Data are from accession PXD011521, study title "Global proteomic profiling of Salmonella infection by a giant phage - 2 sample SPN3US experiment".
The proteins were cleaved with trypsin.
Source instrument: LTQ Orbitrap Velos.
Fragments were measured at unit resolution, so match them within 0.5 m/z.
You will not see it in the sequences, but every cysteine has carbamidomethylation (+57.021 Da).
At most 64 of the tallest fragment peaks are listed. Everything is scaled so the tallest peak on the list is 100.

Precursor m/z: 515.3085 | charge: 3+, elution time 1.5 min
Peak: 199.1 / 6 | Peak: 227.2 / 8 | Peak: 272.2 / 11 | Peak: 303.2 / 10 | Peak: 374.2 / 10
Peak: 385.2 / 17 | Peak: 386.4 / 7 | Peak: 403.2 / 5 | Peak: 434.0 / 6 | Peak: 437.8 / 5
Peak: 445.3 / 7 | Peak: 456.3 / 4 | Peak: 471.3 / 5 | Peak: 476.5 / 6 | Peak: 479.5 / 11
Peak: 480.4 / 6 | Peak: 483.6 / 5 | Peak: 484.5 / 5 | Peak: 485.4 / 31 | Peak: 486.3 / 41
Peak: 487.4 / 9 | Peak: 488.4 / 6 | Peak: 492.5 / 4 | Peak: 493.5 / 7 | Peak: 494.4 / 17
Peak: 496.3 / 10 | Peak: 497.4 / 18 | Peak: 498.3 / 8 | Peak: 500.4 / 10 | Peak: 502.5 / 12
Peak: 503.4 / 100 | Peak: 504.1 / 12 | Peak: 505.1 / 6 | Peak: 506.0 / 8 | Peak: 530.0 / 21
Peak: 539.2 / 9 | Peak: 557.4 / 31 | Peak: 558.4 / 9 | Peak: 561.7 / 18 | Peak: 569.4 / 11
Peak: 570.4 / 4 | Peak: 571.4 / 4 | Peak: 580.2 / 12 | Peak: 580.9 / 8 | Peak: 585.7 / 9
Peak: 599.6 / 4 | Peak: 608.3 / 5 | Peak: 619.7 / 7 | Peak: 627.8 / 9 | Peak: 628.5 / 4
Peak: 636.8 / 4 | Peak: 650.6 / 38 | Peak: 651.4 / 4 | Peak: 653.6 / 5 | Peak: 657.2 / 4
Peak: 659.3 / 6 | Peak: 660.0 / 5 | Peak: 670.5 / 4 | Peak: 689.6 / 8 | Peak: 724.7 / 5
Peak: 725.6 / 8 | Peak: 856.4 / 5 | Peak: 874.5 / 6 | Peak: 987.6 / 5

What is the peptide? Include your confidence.
LLTQLGFTLATLPR
Assignment confidence: 99%
Close rivals: none in contention

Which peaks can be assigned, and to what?
y2	272.2
y3	385.2
y4	486.3
y5	557.4
y6	670.5
b2	227.2
b4	456.3
b5	569.4
b8	874.5
b8++	437.8
b9	987.6
b9++	494.4
b10++	530.0
b11++	580.2
y5-H2O	539.2
y9-H2O++	479.5
y12-H2O++	650.6
b6-H2O	608.3
b9-H2O++	485.4
a2	199.1
y4 iso1	487.4
y5 iso1	558.4
b5 iso1	570.4

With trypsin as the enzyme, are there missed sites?
None present.